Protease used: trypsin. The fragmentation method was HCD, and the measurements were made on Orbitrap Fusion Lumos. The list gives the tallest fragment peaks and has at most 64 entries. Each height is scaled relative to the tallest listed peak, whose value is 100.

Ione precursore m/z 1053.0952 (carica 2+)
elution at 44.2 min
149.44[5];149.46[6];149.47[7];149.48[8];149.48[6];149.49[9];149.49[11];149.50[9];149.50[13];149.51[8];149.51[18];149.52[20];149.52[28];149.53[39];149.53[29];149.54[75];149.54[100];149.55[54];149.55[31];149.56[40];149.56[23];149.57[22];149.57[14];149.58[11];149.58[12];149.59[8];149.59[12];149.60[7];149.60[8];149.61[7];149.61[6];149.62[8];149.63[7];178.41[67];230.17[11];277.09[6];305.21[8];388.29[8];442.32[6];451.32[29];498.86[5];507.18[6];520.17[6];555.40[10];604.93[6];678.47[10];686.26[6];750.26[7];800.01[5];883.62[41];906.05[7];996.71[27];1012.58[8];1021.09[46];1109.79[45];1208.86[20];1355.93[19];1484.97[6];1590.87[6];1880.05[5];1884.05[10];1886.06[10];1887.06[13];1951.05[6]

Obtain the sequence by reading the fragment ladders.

With a charge of 2+, the precursor at m/z 1053.0952 amounts to 2104.176 Da as a neutral molecule.

y-ion series, C-terminus onward, starting at 19.018 (water plus a proton):
y1 451.32: +432.30 = K(+304.21)
y2 883.62: +432.30 = K(+304.21)
y3 996.71: +113.09 = L/I
y4 1109.79: +113.08 = L/I
y5 1208.86: +99.07 = V
y6 1355.93: +147.07 = F
y7 1484.97: +129.04 = E
The gap from the last y ion to the whole peptide (MH+) is 620.21, which corresponds to an unassigned stretch

b ions in order from the N-terminus, measured from a proton (1.007):
b ion 507.18: +506.17 = an unassigned stretch
b ion 750.26: +243.08 = a gap that fits D + Q, or E + N (order open)

b 507.18 plus y 1484.97 differs from the neutral mass plus two protons by 114.04 = N

Reading, N- to C-terminus: <506.17>NEFVLLK(tmtpro)K(tmtpro) (unresolved stretches are given as masses). Each L may be isoleucine.

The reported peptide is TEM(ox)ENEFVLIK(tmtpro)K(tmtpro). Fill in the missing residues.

506.17 = TEM(ox)E (calculated 506.168)
The peptide's calculated mass is 2104.174 Da.

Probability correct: 99%
Fragment matches: 451.32 y1 | 883.62 y2 | 996.71 y3 | 1109.79 y4 | 1208.86 y5 | 1355.93 y6 | 678.47 y6 2+ | 1484.97 y7 | 800.01 y8 2+ | 507.18 b4 | 750.26 b6 | 686.26 b6-CH4SO | 1590.87 b11-CH4SO | 1021.09 precursor-CH4SO 2+ | 305.21 whole tag